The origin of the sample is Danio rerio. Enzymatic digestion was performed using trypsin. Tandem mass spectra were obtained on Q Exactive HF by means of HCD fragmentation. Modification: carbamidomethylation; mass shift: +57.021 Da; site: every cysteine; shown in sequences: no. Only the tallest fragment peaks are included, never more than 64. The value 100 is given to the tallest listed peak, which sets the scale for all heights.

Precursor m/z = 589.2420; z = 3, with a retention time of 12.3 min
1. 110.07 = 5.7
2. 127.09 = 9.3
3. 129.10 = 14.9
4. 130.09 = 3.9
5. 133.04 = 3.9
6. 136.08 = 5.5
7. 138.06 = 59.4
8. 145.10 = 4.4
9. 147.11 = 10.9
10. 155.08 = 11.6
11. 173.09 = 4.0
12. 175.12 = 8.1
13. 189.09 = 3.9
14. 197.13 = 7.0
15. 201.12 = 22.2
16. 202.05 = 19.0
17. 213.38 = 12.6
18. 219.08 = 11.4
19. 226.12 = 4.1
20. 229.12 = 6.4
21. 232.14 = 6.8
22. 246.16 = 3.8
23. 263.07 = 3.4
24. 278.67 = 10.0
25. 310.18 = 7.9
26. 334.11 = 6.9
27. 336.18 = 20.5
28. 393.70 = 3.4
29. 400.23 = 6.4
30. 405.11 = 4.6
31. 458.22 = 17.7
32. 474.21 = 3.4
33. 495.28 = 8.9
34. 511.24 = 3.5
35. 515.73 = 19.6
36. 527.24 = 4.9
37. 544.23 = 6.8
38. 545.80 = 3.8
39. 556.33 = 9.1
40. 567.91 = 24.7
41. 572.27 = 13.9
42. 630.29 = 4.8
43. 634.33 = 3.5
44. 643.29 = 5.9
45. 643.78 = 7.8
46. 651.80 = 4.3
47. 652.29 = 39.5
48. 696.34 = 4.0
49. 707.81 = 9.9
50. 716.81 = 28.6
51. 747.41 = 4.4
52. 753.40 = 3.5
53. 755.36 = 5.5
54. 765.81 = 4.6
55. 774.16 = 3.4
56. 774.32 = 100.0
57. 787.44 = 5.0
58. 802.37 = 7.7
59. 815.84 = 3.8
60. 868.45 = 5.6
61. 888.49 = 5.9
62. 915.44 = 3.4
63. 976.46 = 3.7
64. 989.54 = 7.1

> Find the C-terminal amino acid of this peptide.
R = arginine.

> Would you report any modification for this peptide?
Yes. On the peptide: oxidation on M2.

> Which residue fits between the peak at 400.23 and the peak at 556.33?
With a residue mass of 156.10, arginine (R) matches the gap of 156.10.

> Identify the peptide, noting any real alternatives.
AM[Oxidation]DECIDEDDRPQR
Certainty: very high, 99%

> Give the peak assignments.
y12^2+ 774.32
y10^2+ 652.29
y11^2+ 716.81
prec-CH4SO^3+ 567.91
internal ID-CO 201.12
y5^2+ 336.18
y8^2+ 515.73
y7^2+ 458.22
y9^2+ 572.27
b2-CH4SO 155.08
b2 219.08
y4^2+ 278.67
y11-H2O^2+ 707.81
y4 556.33
y1 175.12
y10-NH3^2+ 643.78
b3 334.11
internal ID 229.12
y3 400.23
y10-H2O^2+ 643.29
y12-NH3^2+ 765.81
internal DEC 405.11
internal PQ 226.12
immonium C(cam) 133.04
y6^2+ 393.70
internal M[Oxidation]D 263.07

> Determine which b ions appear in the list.
b2 and b3.

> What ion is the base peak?
That's y12^2+ at m/z 774.32, in other words the last 12 residues (DECIDEDDRPQR), charge 2+.

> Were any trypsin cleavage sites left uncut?
Zero missed sites.